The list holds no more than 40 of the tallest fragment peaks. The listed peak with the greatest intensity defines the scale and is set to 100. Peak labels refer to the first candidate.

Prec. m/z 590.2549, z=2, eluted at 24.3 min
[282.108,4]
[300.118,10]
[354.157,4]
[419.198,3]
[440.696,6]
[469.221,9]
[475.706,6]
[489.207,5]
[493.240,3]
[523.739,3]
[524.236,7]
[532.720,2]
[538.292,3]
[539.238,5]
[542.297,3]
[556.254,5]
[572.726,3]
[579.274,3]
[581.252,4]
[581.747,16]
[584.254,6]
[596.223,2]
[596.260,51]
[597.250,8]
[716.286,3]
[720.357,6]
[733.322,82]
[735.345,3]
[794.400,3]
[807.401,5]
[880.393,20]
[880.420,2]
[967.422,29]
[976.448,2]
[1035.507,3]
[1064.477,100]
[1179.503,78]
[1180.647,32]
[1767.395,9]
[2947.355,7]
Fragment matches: 539.238: y4 | 596.260: y5 | 733.322: y6 | 880.393: y7 | 440.696: y7 2+ | 967.422: y8 | 1064.477: y9 | 300.118: b3 | 584.254: b5 | 716.286: y6-NH3 | 475.706: y8-NH3 2+ | 523.739: y9-H2O 2+ | 524.236: y9-NH3 2+ | 282.108: b3-H2O | 556.254: a5 | 581.252: p-H2O 2+ | 581.747: p-NH3 2+ | 1179.503: p | 469.221: int(PSFH)
Candidate: DPSFHGC(+57.02)GFR
ID confidence: confident, 99%
Alternative assignments: n/a
Elemental formula: C51H70N16O15S
Calculated mass: 1178.4927 Da

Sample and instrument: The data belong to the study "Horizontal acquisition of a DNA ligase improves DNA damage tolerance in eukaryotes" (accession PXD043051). The sample material stems from Adineta vaga. Conditions of this sample: material: whole animal soluble protein extract. Cleavage enzyme: trypsin. The data come from timsTOF Pro.